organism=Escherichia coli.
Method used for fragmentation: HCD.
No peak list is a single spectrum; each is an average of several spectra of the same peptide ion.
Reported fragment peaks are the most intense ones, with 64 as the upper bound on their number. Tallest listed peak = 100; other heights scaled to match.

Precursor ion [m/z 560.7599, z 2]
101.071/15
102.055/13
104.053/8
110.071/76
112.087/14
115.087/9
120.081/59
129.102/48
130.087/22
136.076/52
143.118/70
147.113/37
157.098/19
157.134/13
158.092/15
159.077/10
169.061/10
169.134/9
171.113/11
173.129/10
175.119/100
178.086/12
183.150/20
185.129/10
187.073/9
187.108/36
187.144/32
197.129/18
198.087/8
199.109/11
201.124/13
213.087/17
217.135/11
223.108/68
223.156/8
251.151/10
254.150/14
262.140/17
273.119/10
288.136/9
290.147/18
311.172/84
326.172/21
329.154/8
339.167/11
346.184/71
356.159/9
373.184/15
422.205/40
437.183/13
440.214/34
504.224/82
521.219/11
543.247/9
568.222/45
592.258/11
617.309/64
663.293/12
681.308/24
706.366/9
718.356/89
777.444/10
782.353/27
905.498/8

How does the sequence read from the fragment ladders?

For precursor m/z 560.7599 and charge 2+: neutral mass 1119.505 Da.

y series from the C-terminal end, starting value H2O + H+ (19.018):
y1 175.119: +156.101 = R
y2 290.147: +115.028 = D
y3 437.183: +147.036 = M(+15.99)
y4 568.222: +131.039 = M
y5 681.308: +113.086 = L/I
y6 782.353: +101.045 = T
Intact peptide (MH+) less the final y ion: 338.16 = a gap of unknown composition

Reading the b ions from the N-terminus, with a proton (1.007) as the start:
b? 169.061: +168.054 = a gap of unknown composition
b? 339.167: +170.106 = a gap that could be A + V, or G + L/I
b? 440.214: +101.047 = T

Putting the steps together: <gap 168.054><gap 170.106>TLMM(ox)DR. This is not a full sequence. L = Leu or Ile.

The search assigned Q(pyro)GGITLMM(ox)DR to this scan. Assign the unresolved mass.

Gap 168.054 -> Q(pyro)G (168.053)
Gap 170.106 -> GI (170.106)
The whole peptide comes to 1119.505 Da, against 1119.505 measured.

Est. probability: 85%
Not ruled out: Q(pyro)GGITLM(ox)MDR - 15%
Fragment ions for the first candidate: 104.05 = immonium M | 112.09 = immonium R-NH3 | 158.09 = y1-NH3 | 169.06 = b2 | 175.12 = y1 | 198.09 = a3 | 273.12 = y2-NH3 | 290.15 = y2 | 311.17 = a4 | 339.17 = b4 | 346.18 = internal TLM | 373.18 = y3-CH4SO | 422.21 = b5-H2O | 437.18 = y3 | 440.21 = b5 | 504.22 = y4-CH4SO | 568.22 = y4 | 617.31 = y5-CH4SO | 663.29 = y5-H2O | 681.31 = y5 | 718.36 = y6-CH4SO | 782.35 = y6